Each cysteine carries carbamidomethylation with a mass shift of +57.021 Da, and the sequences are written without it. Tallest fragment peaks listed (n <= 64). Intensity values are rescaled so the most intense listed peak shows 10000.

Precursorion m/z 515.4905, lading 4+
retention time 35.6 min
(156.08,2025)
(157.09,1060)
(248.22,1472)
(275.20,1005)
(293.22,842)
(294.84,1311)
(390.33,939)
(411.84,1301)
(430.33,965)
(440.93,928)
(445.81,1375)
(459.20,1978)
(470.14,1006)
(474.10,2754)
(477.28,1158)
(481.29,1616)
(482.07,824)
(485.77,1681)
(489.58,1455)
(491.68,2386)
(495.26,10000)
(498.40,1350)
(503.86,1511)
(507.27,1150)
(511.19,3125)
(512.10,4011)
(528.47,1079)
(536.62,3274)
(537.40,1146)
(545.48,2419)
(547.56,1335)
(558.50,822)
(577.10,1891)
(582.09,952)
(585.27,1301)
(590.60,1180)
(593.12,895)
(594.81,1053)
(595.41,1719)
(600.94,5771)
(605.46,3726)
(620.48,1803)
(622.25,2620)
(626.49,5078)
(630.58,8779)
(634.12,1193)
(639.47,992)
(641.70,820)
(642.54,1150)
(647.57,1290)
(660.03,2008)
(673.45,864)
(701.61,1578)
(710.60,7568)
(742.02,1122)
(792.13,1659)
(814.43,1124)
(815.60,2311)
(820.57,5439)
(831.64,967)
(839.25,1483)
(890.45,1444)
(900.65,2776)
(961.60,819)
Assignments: 156.08 = y1 | 293.22 = y2 | 430.33 = y3 | 459.20 = b5-18 | 485.77 = b9^2 | 511.19 = precursor-18^4 | 545.48 = y8^2 | 600.94 = y14^3 | 622.25 = b6-18 | 630.58 = y10^2 | 710.60 = y11^2 | 792.13 = y12^2 | 814.43 = y6 | 815.60 = b14^2 | 820.57 = y13^2 | 900.65 = y14^2 | 961.60 = y7
Candidates: {"TGTCGYCGLQFKQKHHH": "very strong"}
Mods: only the fixed ones
Calculated mass: 2057.9312 Da
Bonds covered: 11 of 16
From protein: NADH dehydrogenase [ubiquinone] iron-sulfur protein 6, mitochondrial (NDUFS6, A0A6J0TWA4)
Protein positions: 117-133
Organism: Pogona vitticeps

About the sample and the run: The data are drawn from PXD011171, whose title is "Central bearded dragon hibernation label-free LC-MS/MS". Source species: Pogona vitticeps. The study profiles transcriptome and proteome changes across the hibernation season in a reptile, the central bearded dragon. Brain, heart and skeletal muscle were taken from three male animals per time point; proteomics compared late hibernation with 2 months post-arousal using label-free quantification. The digest was prepared with trypsin. Measurements were performed with Orbitrap Fusion Lumos as the instrument. Fragments were measured at unit resolution, so match them within 0.5 m/z.